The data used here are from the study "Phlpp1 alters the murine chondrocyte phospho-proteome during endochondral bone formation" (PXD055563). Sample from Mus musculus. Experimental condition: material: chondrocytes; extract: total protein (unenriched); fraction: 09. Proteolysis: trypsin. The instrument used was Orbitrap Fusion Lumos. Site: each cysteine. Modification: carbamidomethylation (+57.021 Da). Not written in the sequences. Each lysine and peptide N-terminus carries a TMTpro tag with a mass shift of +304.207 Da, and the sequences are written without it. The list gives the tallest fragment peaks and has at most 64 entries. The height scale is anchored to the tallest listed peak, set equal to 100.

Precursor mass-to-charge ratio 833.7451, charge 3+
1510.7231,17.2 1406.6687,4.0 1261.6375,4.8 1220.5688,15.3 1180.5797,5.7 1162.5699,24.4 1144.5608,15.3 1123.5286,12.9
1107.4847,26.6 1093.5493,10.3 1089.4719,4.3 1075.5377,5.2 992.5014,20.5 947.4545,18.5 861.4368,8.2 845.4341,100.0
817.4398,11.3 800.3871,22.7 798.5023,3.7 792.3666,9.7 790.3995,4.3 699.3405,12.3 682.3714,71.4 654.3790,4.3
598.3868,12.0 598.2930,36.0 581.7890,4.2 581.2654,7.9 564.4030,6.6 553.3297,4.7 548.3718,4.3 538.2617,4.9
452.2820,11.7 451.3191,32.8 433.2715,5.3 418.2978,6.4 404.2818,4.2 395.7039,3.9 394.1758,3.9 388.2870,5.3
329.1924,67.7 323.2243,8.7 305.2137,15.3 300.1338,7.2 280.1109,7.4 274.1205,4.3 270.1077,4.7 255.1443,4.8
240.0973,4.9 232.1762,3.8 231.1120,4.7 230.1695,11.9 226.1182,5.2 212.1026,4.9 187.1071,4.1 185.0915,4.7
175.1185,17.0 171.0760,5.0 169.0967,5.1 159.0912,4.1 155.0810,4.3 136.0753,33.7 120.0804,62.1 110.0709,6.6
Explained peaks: 120.0804 imm. F, 136.0753 imm. Y, 155.0810 int. PG, 169.0967 int. SV-H2O, 175.1185 y1, 187.1071 int. SV, 255.1443 y2-NH3, 270.1077 int. PGD, 274.1205 int. LC, 305.2137 cleaved tag, 329.1924 y3, 452.2820 b1, 553.3297 b2, 581.2654 y6-NH3, 598.2930 y6, 654.3790 a3, 682.3714 b3, 699.3405 y7, 800.3871 y8, 817.4398 a4, 845.4341 b4, 947.4545 y9, 992.5014 b5, 1075.5377 b6-H2O, 1089.4719 y10-H2O, 1093.5493 b6, 1107.4847 y10, 1162.5699 b7-H2O, 1180.5797 b7, 1220.5688 y11, 1261.6375 b8-H2O, 1406.6687 y13
Sequence: FTEYFTSVLCFTTPGDGPR
Probability correct: 99%
Chemical formula: C108[13C]7H168N24[15N]2O34S; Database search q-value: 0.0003; Protein match: Protein sidekick-2 (Sdk2, Q6V4S5); Position in protein: 868-886; Order not fixed by the main ion series: P14-D16, G17-P18